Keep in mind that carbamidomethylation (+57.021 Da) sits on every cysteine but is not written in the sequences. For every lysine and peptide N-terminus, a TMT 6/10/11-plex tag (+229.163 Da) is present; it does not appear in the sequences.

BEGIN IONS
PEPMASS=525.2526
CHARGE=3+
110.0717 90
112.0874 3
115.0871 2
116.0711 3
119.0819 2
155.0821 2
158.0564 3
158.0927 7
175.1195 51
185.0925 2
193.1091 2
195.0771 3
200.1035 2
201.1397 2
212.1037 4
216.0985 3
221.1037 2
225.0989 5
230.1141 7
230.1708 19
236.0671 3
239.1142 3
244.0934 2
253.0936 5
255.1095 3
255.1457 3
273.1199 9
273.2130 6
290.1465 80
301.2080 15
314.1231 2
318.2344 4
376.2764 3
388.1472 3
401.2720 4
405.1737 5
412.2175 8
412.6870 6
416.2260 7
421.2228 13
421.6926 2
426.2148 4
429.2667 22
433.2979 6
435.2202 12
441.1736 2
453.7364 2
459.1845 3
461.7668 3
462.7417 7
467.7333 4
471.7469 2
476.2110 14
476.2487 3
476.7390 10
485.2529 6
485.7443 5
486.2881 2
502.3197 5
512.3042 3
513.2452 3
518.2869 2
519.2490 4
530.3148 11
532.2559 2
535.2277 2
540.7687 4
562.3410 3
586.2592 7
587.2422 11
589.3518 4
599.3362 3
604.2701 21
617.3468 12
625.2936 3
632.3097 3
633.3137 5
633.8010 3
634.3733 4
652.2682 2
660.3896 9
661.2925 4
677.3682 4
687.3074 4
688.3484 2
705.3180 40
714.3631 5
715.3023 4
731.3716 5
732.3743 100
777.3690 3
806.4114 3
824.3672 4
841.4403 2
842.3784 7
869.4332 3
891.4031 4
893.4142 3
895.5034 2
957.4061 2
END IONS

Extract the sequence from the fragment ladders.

With a charge of 3+, the precursor at m/z 525.2526 amounts to 1572.736 Da as a neutral molecule.

We read the y series from the C-terminus, starting from water plus a proton (19.018):
y1 175.1195: +156.1017 = R
y2 290.1465: +115.0270 = a mass that would fit D
y3 405.1737: +115.0272 = D
y4 476.2110: +71.0373 = A
y5 604.2701: +128.0591 = Q
y6 705.3180: +101.0479 = T
y7 842.3784: +137.0604 = H
y8 957.4061: +115.0277 = a mass that would fit D
Step from the last y ion to MH+: 616.34 = a stretch of undetermined residues

b ladder as read from the N-terminus, with a proton (1.007) as the base:
b1 301.2080: +300.2007 = A with the terminal +229.16
b2 429.2667: +128.0587 = Q
b3 530.3148: +101.0481 = T
b4 617.3468: +87.0320 = S
b5 732.3743: +115.0275 = a mass that would fit D
b6 869.4332: +137.0589 = H

Combined: AQTS(115.0275 Da)HTQAD(115.0270 Da)R. These steps give only the mass of each gap.

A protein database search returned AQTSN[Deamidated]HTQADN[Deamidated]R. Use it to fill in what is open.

115.0275 = N[Deamidated] (calculated 115.027)
115.0270 = N[Deamidated] (calculated 115.027)
Peptide mass: 1572.733 Da (calculated).

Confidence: very high
Interpreted peaks: 110.0717 imm. H, 112.0874 imm. R-NH3, 158.0927 y1-NH3, 175.1195 y1, 200.1035 internal-QA, 212.1037 internal-QT-H2O, 221.1037 internal-HT-H2O, 225.0989 internal-N[Deamidated]H-CO, 230.1141 internal-QT, 230.1708 tag ion, 239.1142 internal-HT, 253.0936 internal-N[Deamidated]H, 273.1199 y2-NH3, 273.2130 a1, 290.1465 y2, 301.2080 b1, 388.1472 y3-NH3, 401.2720 a2, 405.1737 y3, 412.6870 y7-H2O^2+, 421.6926 y7^2+, 426.2148 b6-H2O^2+, 429.2667 b2, 435.2202 b6^2+, 441.1736 internal-TSN[Deamidated]H, 459.1845 y4-NH3, 476.2110 y4, 476.7390 b7-H2O^2+, 485.7443 b7^2+, 502.3197 a3, 512.3042 b3-H2O, 519.2490 p-H2O^3+, 530.3148 b3, 540.7687 b8-H2O^2+, 586.2592 y5-H2O, 587.2422 y5-NH3, 589.3518 a4, 599.3362 b4-H2O, 604.2701 y5, 617.3468 b4, 633.8010 b10-H2O^2+, 687.3074 y6-H2O, 705.3180 y6, 714.3631 b5-H2O, 732.3743 b5, 824.3672 y7-H2O, 841.4403 a6, 842.3784 y7, 869.4332 b6, 957.4061 y8